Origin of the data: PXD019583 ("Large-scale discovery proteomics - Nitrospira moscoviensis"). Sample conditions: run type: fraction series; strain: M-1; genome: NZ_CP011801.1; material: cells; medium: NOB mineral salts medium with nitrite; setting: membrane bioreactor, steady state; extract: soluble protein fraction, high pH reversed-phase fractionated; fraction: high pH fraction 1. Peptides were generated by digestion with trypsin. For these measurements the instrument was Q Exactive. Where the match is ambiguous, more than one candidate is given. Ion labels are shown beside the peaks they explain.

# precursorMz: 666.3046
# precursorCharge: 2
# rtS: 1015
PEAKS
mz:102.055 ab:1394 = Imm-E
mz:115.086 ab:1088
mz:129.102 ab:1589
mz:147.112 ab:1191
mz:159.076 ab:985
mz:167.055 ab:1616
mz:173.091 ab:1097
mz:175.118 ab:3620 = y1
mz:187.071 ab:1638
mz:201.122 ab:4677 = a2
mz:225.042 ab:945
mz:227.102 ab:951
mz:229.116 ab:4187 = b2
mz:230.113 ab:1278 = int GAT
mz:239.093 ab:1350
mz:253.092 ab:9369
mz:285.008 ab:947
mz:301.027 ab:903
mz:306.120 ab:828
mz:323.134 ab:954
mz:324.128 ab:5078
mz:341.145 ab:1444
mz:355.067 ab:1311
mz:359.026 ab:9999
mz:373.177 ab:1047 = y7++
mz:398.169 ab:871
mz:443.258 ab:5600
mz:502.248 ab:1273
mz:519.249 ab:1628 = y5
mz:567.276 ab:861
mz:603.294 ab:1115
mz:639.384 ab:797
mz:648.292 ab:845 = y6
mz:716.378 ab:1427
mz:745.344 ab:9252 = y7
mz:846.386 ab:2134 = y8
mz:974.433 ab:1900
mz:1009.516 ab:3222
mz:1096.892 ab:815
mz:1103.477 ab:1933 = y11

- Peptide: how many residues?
  Residues: 13.

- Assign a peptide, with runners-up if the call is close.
  VEEGATPETAGDR
Posterior probability: 0.99

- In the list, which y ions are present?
  y1, y5, y6, y7, y8 and y11.

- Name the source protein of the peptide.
  Uncharacterized protein (NITMOv2_4834, A0A0K2GKQ2), residues 228 to 240.